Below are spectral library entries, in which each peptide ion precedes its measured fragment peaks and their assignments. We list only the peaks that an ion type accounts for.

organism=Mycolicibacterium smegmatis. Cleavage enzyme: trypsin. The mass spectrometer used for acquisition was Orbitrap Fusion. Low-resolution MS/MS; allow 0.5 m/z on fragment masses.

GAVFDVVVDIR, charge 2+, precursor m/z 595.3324
120.22 33 immonium F
129.07 37 b2
157.11 68 y1-18
175.14 58 y1
228.08 26 b3
288.21 100 y2
601.35 32 y5
700.25 88 y6
815.53 57 y7
962.53 52 y8
963.58 21 y8 isotope
Confidence in the match: 99%

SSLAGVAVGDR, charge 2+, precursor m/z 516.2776
147.14 15 a2
157.09 15 b2-18 or y1-18
175.10 49 y1 or b2
270.16 59 b3-18
330.21 12 y3-17
347.25 14 y3
446.27 15 y4
616.35 71 y6
673.37 100 y7
674.35 16 y7 isotope
744.40 84 y8
745.38 34 y8 isotope
Confidence in the match: 99%